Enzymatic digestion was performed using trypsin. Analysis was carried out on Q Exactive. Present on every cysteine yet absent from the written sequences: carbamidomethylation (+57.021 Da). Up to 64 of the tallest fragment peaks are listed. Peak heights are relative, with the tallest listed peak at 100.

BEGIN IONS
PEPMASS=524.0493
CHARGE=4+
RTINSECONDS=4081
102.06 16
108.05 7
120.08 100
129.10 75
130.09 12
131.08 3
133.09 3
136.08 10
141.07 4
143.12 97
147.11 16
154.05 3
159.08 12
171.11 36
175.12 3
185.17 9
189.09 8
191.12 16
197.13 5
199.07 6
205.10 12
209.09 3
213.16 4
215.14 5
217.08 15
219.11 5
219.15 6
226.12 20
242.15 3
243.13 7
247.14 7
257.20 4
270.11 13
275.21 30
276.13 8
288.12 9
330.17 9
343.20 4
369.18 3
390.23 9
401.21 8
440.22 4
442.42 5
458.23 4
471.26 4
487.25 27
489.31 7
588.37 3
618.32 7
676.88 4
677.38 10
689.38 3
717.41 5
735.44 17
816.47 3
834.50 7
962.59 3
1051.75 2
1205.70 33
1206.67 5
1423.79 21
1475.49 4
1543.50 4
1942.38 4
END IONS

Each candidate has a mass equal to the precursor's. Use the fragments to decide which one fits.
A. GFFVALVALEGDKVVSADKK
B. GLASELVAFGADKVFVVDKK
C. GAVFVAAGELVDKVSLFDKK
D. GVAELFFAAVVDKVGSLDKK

B; GLASELVAFGADKVFVVDKK.

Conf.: 99%
Labelled peaks:
m/z 120.08: F immonium
m/z 143.12: a2
m/z 129.10: y1-H2O
m/z 171.11: b2
m/z 1205.70: y11
m/z 275.21: y2
m/z 1423.79: y13
m/z 735.44: y6
m/z 102.06: E immonium
m/z 147.11: y1
m/z 191.12: int AF-CO
m/z 217.08: int SE
m/z 270.11: int ASE-H2O
m/z 159.08: int AS
m/z 205.10: int FG
m/z 130.09: y1-NH3
m/z 330.17: int SEL
m/z 185.17: int LV-CO
m/z 390.23: y3
m/z 288.12: int ASE
m/z 401.21: int LASE
m/z 276.13: int AFG
m/z 189.09: int SE-CO
m/z 489.31: y4
m/z 834.50: y7
m/z 247.14: int VF
m/z 243.13: int EL
m/z 199.07: int SE-H2O
m/z 219.15: int VF-CO
m/z 215.14: int EL-CO
m/z 219.11: int AF
m/z 141.07: int AS-H2O
m/z 458.23: b5
m/z 676.88: y12^2+
m/z 257.20: y2-H2O
m/z 213.16: int LV
m/z 440.22: b5-H2O
m/z 343.20: int DKV
m/z 242.15: b3
m/z 588.37: y5
m/z 131.08: int AS-CO
m/z 962.59: y8